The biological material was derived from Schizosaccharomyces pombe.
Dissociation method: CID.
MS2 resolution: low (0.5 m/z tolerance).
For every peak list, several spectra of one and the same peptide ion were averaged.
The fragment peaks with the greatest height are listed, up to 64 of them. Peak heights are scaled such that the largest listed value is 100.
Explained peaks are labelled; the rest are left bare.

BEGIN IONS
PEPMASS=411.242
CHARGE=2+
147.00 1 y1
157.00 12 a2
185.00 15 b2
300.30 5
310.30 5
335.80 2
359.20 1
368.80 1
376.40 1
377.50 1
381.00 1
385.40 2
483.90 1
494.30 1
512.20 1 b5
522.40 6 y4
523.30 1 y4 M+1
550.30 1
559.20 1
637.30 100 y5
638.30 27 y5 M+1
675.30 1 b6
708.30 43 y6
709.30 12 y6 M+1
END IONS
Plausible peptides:
#1 IADIVYK: 99%
PTMs: none
Molecular formula: C39H64N8O11
Calculated mass: 820.4695 Da
From protein: Dolichyl-diphosphooligosaccharide--protein glycosyltransferase subunit 3 (ost3, Q8TFH3)
Position in protein: 152-158
Species: Schizosaccharomyces pombe
Residues whose order the peaks leave open: I4-V5